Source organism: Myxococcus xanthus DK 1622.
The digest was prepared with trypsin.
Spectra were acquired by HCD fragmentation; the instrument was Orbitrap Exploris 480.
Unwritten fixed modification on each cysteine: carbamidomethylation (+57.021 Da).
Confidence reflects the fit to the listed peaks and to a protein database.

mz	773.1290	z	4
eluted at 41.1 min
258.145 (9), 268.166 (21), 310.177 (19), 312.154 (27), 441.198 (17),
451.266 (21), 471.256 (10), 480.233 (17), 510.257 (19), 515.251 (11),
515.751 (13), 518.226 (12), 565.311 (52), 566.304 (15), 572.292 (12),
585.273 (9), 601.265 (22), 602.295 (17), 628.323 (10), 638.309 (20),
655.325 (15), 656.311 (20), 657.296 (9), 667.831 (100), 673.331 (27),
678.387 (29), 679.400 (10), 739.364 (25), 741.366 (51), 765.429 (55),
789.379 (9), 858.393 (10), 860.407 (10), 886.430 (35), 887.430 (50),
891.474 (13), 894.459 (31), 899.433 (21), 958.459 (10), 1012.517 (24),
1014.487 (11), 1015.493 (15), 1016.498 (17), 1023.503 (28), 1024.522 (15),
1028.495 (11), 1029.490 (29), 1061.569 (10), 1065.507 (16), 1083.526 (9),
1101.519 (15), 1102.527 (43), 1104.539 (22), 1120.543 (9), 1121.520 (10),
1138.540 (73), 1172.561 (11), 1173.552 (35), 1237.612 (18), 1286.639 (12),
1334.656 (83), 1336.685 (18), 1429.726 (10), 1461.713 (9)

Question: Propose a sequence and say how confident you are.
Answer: ATIANMAPEYGATIGFFPVDEESLNYLR, 99%

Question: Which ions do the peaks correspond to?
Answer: 268.166 -> b(3)-H2O, 312.154 -> internal PVD, 441.198 -> internal PVDE, 451.266 -> y(3), 471.256 -> b(5), 518.226 -> internal PEYGA, 565.311 -> y(4), 585.273 -> b(6)-NH3, 602.295 -> b(6), 655.325 -> b(7)-H2O, 656.311 -> b(7)-NH3, 667.831 -> y(11)^2, 673.331 -> b(7), 678.387 -> y(5), 741.366 -> y(12)^2, 765.429 -> y(6), 894.459 -> y(7), 899.433 -> b(9), 1023.503 -> y(8), 1101.519 -> b(11)-H2O, 1120.543 -> y(9)-H2O, 1121.520 -> y(9)-NH3, 1138.540 -> y(9), 1172.561 -> b(12)-H2O, 1237.612 -> y(10), 1334.656 -> y(11), 1461.713 -> b(15)
Looks chimeric with: GLSGDDEVIAALASQFTQAEYK/3 at m/z 771.71, with 258.145 -> b(3), 310.177 -> y(2), 510.257 -> y(4), 638.309 -> y(5), 739.364 -> y(6), 886.430 -> y(7), 1014.487 -> y(8), 1028.495 -> b(11)